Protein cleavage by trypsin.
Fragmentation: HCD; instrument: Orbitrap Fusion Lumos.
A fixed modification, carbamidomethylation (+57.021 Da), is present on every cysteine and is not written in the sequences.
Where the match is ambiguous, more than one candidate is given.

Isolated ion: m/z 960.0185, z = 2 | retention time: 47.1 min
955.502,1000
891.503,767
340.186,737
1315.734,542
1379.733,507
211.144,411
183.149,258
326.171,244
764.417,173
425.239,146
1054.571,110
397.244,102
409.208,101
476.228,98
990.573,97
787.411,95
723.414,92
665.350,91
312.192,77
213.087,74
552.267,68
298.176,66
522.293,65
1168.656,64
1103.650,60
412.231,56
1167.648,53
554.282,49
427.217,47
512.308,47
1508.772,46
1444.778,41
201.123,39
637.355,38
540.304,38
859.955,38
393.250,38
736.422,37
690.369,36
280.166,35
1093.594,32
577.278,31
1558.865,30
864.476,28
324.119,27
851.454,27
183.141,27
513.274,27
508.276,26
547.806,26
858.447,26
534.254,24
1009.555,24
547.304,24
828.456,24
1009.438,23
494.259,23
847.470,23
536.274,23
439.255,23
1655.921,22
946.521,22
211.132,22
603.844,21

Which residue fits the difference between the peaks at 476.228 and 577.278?
The difference is 101.050, which corresponds to threonine (T), residue mass 101.048.

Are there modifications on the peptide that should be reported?
Yes, specifically oxidation on M17.

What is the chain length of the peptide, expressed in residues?
Residues: 18.

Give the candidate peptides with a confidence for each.
* SIPLEPDLVPAPLTPGM(+15.99)R [firm, 98%]

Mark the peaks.
955.502,y_9
891.503,y_9-64
340.186,internal PLE
1315.734,y_13-64
1379.733,y_13
326.171,internal PDL
425.239,internal PDLV
1054.571,y_10
476.228,y_4
990.573,y_10-64
787.411,y_7
723.414,y_7-64
665.350,internal PLEPDL
312.192,internal PLT
552.267,internal PLEPD
298.176,b_3
522.293,b_5-18
1168.656,y_11 M+1
1103.650,y_11-64
412.231,y_4-64
1167.648,y_11
512.308,a_5
1508.772,y_14
1444.778,y_14-64
201.123,b_2
637.355,b_6
540.304,b_5
859.955,y_16^2
393.250,b_4-18
280.166,b_3-18
577.278,y_5
513.274,y_5-64
858.447,y_8
946.521,b_9-18